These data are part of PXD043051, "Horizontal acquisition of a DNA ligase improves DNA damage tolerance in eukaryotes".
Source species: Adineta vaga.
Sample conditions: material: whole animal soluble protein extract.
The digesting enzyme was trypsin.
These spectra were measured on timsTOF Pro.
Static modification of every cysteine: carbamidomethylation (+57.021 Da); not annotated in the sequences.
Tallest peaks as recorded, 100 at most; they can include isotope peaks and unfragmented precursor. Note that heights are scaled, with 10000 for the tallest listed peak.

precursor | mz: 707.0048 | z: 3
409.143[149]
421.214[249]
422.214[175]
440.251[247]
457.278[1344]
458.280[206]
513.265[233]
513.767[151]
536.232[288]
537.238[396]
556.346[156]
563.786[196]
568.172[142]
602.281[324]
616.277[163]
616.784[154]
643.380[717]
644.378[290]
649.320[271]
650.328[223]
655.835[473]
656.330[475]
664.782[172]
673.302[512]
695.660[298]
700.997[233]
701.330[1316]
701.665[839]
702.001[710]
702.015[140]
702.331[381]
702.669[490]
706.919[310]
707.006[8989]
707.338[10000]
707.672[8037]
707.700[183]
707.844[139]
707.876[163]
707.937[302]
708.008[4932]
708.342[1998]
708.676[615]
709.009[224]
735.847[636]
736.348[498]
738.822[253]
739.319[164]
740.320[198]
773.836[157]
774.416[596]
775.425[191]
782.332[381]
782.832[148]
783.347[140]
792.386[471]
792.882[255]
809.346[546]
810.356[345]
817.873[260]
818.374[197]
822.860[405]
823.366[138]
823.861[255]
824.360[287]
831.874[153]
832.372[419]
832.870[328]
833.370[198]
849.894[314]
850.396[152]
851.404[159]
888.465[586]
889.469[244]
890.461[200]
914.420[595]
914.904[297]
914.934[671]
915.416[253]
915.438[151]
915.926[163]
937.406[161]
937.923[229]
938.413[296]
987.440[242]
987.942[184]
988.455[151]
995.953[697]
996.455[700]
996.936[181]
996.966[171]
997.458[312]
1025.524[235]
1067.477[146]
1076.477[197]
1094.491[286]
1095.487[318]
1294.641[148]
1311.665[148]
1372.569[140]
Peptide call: KYEDICPSTHNMSVPNVK (0.99)
Modifications: only the fixed ones
Elemental formula: C90H143N25O30S2
Monoisotopic mass: 2117.9874 Da
Explained intensity: 73%
Bond coverage: 14 of 17
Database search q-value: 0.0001
Neutral mass: 2117.993 Da
Residues the ladder does not order: P7-S8, P15-N16, V17-K18
Marked peaks:
707.338,p^3 isotope
707.006,p^3
707.672,p^3 2nd isotope
457.278,y4
701.330,p-NH3^3
701.665,p-NH3^3 isotope
643.380,y6
702.001,p-NH3^3 2nd isotope
996.455,y17^2 isotope
995.953,y17^2
735.847,y13^2
774.416,y7
914.420,y16^2
888.465,y8
809.346,b6
673.302,b11^2
736.348,y13^2 isotope
655.835,y12^2
792.386,y14^2
822.860,b14-H2O^2
702.331,p-NH3^3 3rd isotope
782.332,b13^2
810.356,b6 isotope
1095.487,b9 isotope
849.894,y15^2
644.378,y6 isotope
536.232,b4
824.360,b14-H2O^2 3rd isotope
1094.491,b9
649.320,b5
792.882,y14^2 isotope
823.861,b14-H2O^2 2nd isotope
738.822,b12^2
421.214,b3
440.251,y4-NH3
889.469,y8 isotope
987.440,y17-NH3^2
1025.524,y9
513.265,y9^2
700.997,p-H2O^3
650.328,b5 isotope
458.280,y4 isotope
1076.477,b9-H2O
563.786,y10^2
775.425,y7 isotope
987.942,y17-NH3^2 isotope
664.782,b11-NH3^2
739.319,b12^2 isotope
616.277,b10^2
937.406,b16^2
556.346,y5
616.784,b10^2 isotope
831.874,b14^2
850.396,y15^2 isotope
513.767,y9^2 isotope
782.832,b13^2 isotope
823.366,b14-H2O^2 isotope